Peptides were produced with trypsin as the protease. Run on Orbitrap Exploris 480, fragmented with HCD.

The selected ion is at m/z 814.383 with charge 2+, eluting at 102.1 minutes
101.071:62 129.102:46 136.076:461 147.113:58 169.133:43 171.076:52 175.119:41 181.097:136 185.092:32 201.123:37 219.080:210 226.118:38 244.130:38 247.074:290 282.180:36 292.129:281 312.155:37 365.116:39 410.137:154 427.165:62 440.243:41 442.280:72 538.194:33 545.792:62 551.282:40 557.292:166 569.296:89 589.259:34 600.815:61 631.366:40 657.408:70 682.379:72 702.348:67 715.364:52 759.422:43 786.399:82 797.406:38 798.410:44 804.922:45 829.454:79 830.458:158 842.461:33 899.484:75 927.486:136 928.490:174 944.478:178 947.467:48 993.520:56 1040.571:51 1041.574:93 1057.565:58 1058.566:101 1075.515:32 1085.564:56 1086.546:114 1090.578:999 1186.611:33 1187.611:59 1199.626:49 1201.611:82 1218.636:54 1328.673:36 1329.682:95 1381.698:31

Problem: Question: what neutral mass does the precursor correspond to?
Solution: Computed: 1626.751 Da. Method: (m/z − 1.00728) × 2.

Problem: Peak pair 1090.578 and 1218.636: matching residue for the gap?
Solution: Measured gap 128.058 versus residue mass 128.059: a match to glutamine (Q).

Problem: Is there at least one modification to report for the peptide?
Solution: Negative.

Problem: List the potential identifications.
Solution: DMYQPYAQELLEK
Estimated probability: 99%

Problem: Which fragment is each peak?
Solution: 101.071 imm(Q), 129.102 y1-H2O, 136.076 imm(Y), 147.113 y1, 219.080 a2, 226.118 internal QP, 247.074 b2, 292.129 internal YQ, 410.137 b3, 538.194 b4, 545.792 y9(2+), 589.259 internal PYAQE, 600.815 y10-H2O(2+), 631.366 y5, 702.348 internal PYAQEL, 759.422 y6, 830.458 y7, 993.520 y8, 1090.578 y9, 1201.611 y10-NH3, 1218.636 y10, 1381.698 y11
Probably co-isolated: SPNPFWLASAPPTDK [z=2] - 185.092 b2, 557.292 y5, 715.364 y7, 786.399 y8, 899.484 y9, 1085.564 y10, 1329.682 y12